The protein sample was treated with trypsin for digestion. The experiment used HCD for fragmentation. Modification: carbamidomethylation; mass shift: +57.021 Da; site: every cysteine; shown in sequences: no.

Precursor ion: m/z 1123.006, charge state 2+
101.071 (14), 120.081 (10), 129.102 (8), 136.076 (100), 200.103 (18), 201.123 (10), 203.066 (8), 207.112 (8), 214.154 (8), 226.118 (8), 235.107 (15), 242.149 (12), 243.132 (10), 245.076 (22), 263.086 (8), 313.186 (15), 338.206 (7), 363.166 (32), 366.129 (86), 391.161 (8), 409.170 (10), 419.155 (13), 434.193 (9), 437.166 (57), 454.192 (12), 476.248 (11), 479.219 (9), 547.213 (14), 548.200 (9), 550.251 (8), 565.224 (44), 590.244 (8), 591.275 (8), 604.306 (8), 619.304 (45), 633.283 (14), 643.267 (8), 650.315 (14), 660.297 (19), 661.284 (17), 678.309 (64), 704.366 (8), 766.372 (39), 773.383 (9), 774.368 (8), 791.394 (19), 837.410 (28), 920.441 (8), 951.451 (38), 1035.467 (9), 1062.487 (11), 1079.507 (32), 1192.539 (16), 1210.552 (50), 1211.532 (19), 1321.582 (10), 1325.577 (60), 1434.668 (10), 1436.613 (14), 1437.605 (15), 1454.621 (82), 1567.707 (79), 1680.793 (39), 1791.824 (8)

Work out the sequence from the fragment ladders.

The uncharged mass of the precursor at m/z 1123.006 (2+) is 2243.997 Da.

y series (read from the C-terminus; start 19.018, water plus a proton):
y2 263.086: +244.068 = a gap that fits D + E (order open)
y? 619.304: +356.218 = an unread stretch
y? 766.372: +147.068 = F
y? 837.410: +71.038 = A
y? 951.451: +114.041 = N
y? 1079.507: +128.056 = Q
y? 1210.552: +131.045 = M
y? 1325.577: +115.025 = D
y? 1454.621: +129.044 = E
y? 1567.707: +113.086 = L/I
y? 1680.793: +113.086 = L/I
From: last y ion; to: whole peptide (MH+); difference: 564.21 = an unread stretch

From the N-terminus, the b series, with one proton (1.007) as its origin:
b2 203.066: +202.059 = a gap that fits A + M, or D + S (order open)
b3 366.129: +163.063 = Y
b4 437.166: +71.037 = A
b5 565.224: +128.058 = Q
b6 678.309: +113.085 = L/I
b7 791.394: +113.085 = L/I
b8 920.441: +129.047 = E
b9 1035.467: +115.026 = D

Sequence with mass gaps: {202.059}YAQLLEDMQNAF{356.218}{244.068}. I and L are not distinguished.

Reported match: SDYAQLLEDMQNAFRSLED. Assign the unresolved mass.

- SD: calculated 202.059, observed 202.059
- RSL: calculated 356.217, observed 356.218
- ED: calculated 244.070, observed 244.068
Whole peptide: calculated 2244.000 Da, measured 2243.997.

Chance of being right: 99%
Labelled peaks:
mz,ion
136.076,imm. Y
366.129,b3
1454.621,y12
1567.707,y13
678.309,b6
1325.577,y11
437.166,b4
1210.552,y10
619.304,y5
565.224,b5
766.372,y6
1680.793,y14
951.451,y8
1079.507,y9
363.166,int YAQ
837.410,y7
245.076,y2-H2O
791.394,b7
660.297,b6-H2O
200.103,int AQ
661.284,b6-NH3
1192.539,y10-H2O
1437.605,y12-NH3
313.186,int AQL
235.107,int YA
650.315,a6
547.213,b5-H2O
101.071,imm. Q
1436.613,y12-H2O
419.155,b4-H2O
242.149,int QL
1062.487,y9-NH3
476.248,int YAQL
409.170,a4
243.132,int LE
201.123,int SL
120.081,imm. F
548.200,b5-NH3
773.383,b7-H2O
1035.467,b9
263.086,y2
1791.824,y15-NH3
207.112,int YA-CO
774.368,b7-NH3
920.441,b8
214.154,int QL-CO
203.066,b2